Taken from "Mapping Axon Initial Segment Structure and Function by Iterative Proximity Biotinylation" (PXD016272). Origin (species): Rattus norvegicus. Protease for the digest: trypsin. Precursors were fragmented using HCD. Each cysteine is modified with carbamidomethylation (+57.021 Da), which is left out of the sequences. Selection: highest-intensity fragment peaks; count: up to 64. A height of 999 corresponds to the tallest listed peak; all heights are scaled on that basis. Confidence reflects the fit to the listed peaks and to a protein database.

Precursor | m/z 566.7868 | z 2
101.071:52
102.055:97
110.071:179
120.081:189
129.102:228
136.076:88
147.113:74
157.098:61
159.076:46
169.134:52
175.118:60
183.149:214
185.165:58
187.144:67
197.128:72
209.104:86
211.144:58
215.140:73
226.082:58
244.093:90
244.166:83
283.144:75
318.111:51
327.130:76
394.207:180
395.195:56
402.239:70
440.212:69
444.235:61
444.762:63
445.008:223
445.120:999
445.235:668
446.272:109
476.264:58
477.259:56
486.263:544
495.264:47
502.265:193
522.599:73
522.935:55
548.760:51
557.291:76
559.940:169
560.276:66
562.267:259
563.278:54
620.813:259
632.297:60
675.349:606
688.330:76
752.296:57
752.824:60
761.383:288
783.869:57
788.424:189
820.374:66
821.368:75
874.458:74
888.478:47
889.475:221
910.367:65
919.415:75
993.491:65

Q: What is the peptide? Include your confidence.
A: ENTILCASPK, probability 0.99

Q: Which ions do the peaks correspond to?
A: 147.113 (y1), 244.166 (y2), 402.239 (y4), 562.267 (y5), 675.349 (y6), 788.424 (y7), 889.475 (y8), 445.235 (y8 2+), 502.265 (y9 2+), 244.093 (b2), 129.102 (y1-H2O), 226.082 (b2-H2O), 327.130 (b3-H2O), 440.212 (b4-H2O), 102.055 (a1)

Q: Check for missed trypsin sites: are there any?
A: Missed cleavages: none.

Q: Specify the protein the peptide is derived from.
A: Leucine-rich repeat transmembrane neuronal protein 3 (Lrrtm3, D3ZAL8), residues 335 to 344.